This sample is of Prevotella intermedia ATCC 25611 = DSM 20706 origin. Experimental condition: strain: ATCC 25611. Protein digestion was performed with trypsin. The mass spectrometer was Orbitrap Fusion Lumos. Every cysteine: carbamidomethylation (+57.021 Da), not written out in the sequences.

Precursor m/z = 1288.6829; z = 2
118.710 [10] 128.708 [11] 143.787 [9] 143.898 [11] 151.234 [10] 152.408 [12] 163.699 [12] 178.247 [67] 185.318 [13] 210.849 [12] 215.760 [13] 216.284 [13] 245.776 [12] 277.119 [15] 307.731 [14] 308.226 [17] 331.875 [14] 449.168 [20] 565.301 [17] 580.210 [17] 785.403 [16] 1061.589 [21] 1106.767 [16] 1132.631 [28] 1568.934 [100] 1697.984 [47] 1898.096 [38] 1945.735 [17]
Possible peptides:
  MGDEFVSIEPLLLALLTVNSTASR | 0.90
Modified residues: none; Calculated mass: 2575.3567 Da; Precursor mass error: -2.1 ppm; Intensity explained: 48%; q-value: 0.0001; Source protein: Chaperone protein ClpB (clpB, A0AAJ3VBV2); Residues: 99-122; Taxon: Prevotella intermedia; Neutral mass: 2575.351 Da
Fragment matches:
118.710 [10][none] 128.708 [11][none] 143.787 [9][none] 143.898 [11][none] 151.234 [10][none] 152.408 [12][none] 163.699 [12][none] 178.247 [67][none] 185.318 [13][none] 210.849 [12][none] 215.760 [13][none] 216.284 [13][none] 245.776 [12][none] 277.119 [15][internal EF] 307.731 [14][none] 308.226 [17][none] 331.875 [14][none] 449.168 [20][internal GDEF] 565.301 [17][none] 580.210 [17][b5] 785.403 [16][none] 1061.589 [21][y10] 1106.767 [16][none] 1132.631 [28][y11] 1568.934 [100][y15] 1697.984 [47][y16] 1898.096 [38][y18] 1945.735 [17][none]